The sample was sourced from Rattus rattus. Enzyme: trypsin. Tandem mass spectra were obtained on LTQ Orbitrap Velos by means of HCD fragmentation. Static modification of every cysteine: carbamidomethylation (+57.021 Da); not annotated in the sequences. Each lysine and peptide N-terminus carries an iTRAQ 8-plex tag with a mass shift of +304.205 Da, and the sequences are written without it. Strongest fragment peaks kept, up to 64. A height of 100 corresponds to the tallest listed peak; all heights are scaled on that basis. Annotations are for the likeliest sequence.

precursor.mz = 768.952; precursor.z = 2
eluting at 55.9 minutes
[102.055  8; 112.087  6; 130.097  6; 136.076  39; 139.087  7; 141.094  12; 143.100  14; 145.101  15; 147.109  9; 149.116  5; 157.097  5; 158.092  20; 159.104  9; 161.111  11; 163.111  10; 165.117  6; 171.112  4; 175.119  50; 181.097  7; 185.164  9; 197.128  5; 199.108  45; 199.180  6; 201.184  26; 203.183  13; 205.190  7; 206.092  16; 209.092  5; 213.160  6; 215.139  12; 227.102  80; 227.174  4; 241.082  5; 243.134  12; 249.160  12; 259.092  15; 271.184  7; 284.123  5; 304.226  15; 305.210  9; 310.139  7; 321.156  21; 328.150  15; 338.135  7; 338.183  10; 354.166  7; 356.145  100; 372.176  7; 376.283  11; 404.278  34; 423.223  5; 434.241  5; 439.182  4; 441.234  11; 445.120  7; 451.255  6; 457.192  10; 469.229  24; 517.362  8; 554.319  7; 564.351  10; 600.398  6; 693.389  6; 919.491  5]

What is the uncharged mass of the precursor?
Applying (m/z − 1.00728) × 2 yields 1535.889 Da.

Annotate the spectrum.
102.055: imm. E, 112.087: imm. R-NH3, 136.076: imm. Y, 158.092: y1-NH3, 175.119: y1, 305.210: tag ion, 310.139: int TPE-H2O, 321.156: y2-NH3, 328.150: int TPE, 338.135: int PEE-H2O, 338.183: y2, 354.166: int EEL-H2O, 356.145: int PEE, 372.176: int EEL, 376.283: a1, 404.278: b1, 434.241: y3-NH3, 441.234: int LTPE, 451.255: y3, 457.192: int TPEE, 469.229: int PEEL, 517.362: b2, 564.351: y4, 600.398: b3-H2O, 693.389: y5, 919.491: y7

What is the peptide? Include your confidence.
VLTPEELLYR
Estimated confidence: very strong, 99%

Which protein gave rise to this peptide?
Small G protein signaling modulator 3 (Sgsm3, Q6P6R7, Rattus norvegicus), residues 624 to 633.

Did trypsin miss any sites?
Count: 0.

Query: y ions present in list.
y1, y2, y3, y4, y5 and y7.

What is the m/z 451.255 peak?
m/z 451.255 represents y3, namely the last 3 residues (LYR), charge 1+.